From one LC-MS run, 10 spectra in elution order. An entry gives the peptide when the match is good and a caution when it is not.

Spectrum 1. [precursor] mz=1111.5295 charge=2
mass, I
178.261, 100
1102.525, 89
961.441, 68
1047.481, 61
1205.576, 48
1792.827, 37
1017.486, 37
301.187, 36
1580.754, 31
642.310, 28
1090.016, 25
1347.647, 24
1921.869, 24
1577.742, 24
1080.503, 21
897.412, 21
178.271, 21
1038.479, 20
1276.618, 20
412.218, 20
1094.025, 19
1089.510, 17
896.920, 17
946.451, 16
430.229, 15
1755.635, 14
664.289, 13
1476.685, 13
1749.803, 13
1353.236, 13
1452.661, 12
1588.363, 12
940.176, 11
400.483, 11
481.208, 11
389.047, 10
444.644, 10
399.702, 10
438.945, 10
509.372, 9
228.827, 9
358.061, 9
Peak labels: none made
Suggested sequence: none found

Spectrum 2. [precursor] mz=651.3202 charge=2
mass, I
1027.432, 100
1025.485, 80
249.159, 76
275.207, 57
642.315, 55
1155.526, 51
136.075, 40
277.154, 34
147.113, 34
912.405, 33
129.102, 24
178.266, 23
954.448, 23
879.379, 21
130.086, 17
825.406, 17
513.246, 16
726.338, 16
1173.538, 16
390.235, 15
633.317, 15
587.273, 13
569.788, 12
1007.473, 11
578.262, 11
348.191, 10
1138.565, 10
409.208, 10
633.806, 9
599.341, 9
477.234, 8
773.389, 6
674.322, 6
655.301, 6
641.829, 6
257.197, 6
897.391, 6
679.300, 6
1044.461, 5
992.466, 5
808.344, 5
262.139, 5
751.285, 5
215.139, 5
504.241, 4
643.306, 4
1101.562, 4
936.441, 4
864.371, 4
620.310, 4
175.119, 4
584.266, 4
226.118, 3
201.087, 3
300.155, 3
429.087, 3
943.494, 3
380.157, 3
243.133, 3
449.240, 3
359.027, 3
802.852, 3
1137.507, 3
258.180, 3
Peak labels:
129.102	y1-H2O
130.086	y1-NH3
136.075	imm(Y)
147.113	y1
201.087	AE internal
249.159	a2
257.197	y2-H2O
258.180	y2-NH3
275.207	y2
277.154	b2
300.155	AEV internal
348.191	b3
390.235	y3
449.240	a4
477.234	b4
504.241	y10-H2O^2
513.246	y10^2
569.788	y11^2
578.262	b11^2
584.266	y5
642.315	precursor-H2O^2
655.301	y6
726.338	y7
825.406	y8
912.405	b9
936.441	y9-H2O
954.448	y9
1007.473	y10-H2O
1025.485	y10
1027.432	b10
1137.507	b11-H2O
1138.565	y11
1155.526	b11
Suggested sequence: YLAEVAAGDDKK plus a sodium ion in place of a proton (+21.982 Da), site not determined
How sure: 90%

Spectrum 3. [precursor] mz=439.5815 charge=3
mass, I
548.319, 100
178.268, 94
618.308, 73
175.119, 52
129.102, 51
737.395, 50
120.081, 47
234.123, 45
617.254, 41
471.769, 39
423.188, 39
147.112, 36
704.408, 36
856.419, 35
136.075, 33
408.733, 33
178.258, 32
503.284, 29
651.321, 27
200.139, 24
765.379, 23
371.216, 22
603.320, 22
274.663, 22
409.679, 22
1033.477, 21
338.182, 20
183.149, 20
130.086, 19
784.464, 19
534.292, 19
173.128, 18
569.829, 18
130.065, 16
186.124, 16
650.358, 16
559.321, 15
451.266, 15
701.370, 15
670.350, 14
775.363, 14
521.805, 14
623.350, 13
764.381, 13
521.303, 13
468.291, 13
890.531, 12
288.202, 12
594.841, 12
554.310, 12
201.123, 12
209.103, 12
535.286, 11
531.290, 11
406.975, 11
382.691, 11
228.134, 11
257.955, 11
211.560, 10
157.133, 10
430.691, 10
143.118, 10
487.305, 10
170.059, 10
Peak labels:
136.075	imm(Y)
175.119	y1
228.134	GAV internal
274.663	y4^2
338.182	y2
451.266	y3
531.290	y4-NH3
548.319	y4
559.321	y9^2
594.841	y10^2
623.350	y11^2
670.350	b7
704.408	y6
Suggested sequence: AGAVEK[Carbamidomethyl]GVPLYR
How sure: 65%
Alternatives: AGAVE[Carbamidomethyl]KGVPLYR (10%)

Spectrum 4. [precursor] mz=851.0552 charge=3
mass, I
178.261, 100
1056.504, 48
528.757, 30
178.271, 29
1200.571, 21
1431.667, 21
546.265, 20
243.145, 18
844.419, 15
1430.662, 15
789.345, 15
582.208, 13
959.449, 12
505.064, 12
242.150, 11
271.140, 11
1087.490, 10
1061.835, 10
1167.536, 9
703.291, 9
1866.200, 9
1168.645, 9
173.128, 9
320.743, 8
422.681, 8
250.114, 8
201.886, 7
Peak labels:
242.150	b2
528.757	y10^2
546.265	y5
789.345	y7
959.449	y9
1056.504	y10
1200.571	y12
1430.662	y14
1431.667	y14+i
Suggested sequence: LQSTEFSPSGSETGSPGLQN[Deamidated]GEGQR
How sure: 90%
Backbone bonds with an ion: 7 of 24

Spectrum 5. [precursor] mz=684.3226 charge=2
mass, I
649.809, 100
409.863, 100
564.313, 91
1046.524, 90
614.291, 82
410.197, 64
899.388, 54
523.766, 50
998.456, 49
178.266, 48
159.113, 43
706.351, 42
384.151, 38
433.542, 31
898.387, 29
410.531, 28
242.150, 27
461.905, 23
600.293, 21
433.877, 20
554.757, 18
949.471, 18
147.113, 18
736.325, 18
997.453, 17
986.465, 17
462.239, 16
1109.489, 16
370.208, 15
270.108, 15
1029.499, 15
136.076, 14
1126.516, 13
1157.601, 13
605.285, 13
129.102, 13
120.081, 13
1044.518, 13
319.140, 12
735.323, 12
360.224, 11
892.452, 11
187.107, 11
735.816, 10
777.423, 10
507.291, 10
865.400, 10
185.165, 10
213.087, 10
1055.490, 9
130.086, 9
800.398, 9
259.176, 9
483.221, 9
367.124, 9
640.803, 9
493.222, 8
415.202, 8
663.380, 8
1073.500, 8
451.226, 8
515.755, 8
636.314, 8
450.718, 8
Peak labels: none made
Suggested sequence: no reliable match

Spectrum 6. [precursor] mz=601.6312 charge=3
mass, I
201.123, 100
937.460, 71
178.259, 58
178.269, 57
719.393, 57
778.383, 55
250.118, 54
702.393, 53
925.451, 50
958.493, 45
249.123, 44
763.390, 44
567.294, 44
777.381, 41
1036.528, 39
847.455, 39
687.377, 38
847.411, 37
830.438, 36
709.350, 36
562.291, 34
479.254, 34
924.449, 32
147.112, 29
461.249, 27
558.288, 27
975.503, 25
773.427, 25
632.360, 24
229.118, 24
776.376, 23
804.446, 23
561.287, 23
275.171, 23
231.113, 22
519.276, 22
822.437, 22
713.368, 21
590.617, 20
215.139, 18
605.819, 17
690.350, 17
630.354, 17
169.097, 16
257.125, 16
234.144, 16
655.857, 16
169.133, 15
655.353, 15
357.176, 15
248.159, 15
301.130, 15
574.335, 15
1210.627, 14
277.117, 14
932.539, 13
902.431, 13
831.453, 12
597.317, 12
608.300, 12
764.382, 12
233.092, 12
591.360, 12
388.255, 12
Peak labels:
147.112	y1
248.159	y2
250.118	a2
605.819	y10^2
655.353	y11^2
655.857	y11^2+i
763.390	y13^2
804.446	y7
932.539	y8
1210.627	y10
Suggested sequence: NYTDVYDKN[Deamidated]NLLTTK
How sure: 45%
Alternatives: NYTDVYDKNN[Deamidated]LLTTK (40%)

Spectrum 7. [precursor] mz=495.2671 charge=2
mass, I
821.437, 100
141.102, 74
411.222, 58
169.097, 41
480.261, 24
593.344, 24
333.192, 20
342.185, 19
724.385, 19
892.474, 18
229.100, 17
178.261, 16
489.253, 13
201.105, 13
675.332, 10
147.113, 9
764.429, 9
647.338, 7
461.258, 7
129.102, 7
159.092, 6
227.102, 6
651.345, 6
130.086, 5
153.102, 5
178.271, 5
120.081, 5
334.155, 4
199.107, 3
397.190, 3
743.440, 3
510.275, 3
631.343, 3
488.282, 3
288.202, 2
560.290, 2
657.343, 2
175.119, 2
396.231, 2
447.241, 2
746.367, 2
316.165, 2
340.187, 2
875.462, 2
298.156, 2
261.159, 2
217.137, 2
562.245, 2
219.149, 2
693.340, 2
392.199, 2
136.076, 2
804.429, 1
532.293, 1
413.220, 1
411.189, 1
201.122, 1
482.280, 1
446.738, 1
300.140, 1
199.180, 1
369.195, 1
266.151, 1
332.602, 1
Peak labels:
120.081	imm(F)
129.102	y1-H2O
130.086	y1-NH3
141.102	a2
147.113	y1
159.092	imm(W)
169.097	b2
201.105	PM-CO internal
229.100	PM internal
261.159	IF internal
266.151	b3
300.140	APM internal
316.165	y2-NH3
333.192	y2
334.155	FW internal
342.185	PMI internal
369.195	a4
392.199	MIF internal
397.190	b4
411.222	y6^2
413.220	APMI internal
446.738	y7^2
447.241	IFW internal
480.261	y3
482.280	a5
489.253	PMIF internal
510.275	b5
593.344	y4
657.343	b6
675.332	PMIFW internal
724.385	y5
821.437	y6
892.474	y7
Suggested sequence: PAPMIFWK
How sure: 99%
Backbone bonds with an ion: 7 of 7

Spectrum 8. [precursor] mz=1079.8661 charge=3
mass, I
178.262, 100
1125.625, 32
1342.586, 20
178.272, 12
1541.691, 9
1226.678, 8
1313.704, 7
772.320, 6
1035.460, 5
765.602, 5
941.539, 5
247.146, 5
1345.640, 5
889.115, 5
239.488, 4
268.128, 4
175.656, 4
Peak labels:
772.320	b7
941.539	y9
1125.625	y11
1226.678	y12
1313.704	y13
1342.586	b13
Suggested sequence: RDPSSNDIN[Deamidated]GGVEPTPSTVSTPSPSADLLGLR
How sure: 60%

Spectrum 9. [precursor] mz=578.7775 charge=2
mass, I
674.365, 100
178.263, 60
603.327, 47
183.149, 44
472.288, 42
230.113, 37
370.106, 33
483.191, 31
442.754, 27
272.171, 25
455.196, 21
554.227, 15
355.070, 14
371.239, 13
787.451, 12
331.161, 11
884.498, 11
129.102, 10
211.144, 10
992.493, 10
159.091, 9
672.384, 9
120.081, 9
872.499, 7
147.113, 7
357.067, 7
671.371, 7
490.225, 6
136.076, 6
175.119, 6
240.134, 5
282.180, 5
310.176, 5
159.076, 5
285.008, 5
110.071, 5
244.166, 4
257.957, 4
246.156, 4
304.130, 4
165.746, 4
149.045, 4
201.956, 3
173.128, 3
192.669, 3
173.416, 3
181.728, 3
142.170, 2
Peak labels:
175.119	y1
183.149	PI-CO internal
211.144	PI internal
272.171	y2
282.180	PIA internal
304.130	AMT internal
370.106	b3
371.239	y3
442.754	y8^2
455.196	a4
472.288	y4
483.191	b4
554.227	b5
603.327	y5
674.365	y6
787.451	y7
884.498	y8
Suggested sequence: C[Pyro-carbamidomethyl]EPIAMTVPR
How sure: 75%

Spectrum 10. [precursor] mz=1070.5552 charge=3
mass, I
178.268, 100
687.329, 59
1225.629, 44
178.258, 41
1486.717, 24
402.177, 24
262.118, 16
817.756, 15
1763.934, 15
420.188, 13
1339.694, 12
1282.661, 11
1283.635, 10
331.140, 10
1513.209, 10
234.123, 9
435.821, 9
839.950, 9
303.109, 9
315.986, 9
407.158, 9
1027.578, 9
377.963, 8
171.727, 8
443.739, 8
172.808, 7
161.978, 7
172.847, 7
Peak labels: none made
Suggested sequence: unassigned

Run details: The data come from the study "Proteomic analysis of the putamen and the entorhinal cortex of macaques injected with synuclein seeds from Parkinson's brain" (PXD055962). Putamen and entorhinal cortex patches lysed in RIPA; 5 µg protein short SDS-PAGE, in-gel trypsin digestion, peptide extraction; label-free LC-MS/MS on Orbitrap Fusion Lumos. Protease for the digest: trypsin. Mass spectrometer: Orbitrap Fusion Lumos. Fragmentation method: HCD.